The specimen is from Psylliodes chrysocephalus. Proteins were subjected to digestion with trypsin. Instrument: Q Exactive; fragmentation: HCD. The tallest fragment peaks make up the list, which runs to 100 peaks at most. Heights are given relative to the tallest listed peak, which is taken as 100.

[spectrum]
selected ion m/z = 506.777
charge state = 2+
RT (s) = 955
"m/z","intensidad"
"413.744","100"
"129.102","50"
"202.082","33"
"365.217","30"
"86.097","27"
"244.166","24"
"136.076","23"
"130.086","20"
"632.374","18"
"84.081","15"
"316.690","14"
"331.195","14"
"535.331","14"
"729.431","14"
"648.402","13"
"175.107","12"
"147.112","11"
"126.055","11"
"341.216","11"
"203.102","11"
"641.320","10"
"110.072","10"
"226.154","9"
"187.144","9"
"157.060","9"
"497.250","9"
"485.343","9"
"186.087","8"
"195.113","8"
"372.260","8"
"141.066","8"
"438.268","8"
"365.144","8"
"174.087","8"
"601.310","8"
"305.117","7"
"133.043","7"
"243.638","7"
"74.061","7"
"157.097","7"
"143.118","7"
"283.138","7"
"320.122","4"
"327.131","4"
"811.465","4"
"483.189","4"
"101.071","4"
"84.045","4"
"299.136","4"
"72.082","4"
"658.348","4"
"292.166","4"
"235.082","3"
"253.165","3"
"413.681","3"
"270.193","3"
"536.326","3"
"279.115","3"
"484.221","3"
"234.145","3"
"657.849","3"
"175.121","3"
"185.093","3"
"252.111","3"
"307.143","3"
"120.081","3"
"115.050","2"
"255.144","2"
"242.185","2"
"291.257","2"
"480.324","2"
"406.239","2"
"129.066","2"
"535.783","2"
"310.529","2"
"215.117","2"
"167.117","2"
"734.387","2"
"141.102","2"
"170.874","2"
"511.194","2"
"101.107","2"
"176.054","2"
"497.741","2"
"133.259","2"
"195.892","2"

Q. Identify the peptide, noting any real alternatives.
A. SNYYIKPK
Probability correct: 99%

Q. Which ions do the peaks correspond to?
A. 129.102 (y1-H2O), 202.082 (b2), 86.097 (immonium L/I), 244.166 (y2), 136.076 (immonium Y), 130.086 (y1-NH3), 84.081 (immonium K-NH3), 648.402 (y5), 147.112 (y1), 226.154 (y2-H2O), 485.343 (y4), 372.260 (y3), 365.144 (b3), 174.087 (a2), 811.465 (y6), 406.239 (y6²⁺), 101.107 (immonium K)

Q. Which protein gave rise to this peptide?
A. Aminomethyltransferase (PSYICH_LOCUS4808, A0A9P0CNX5), residues 396 to 403.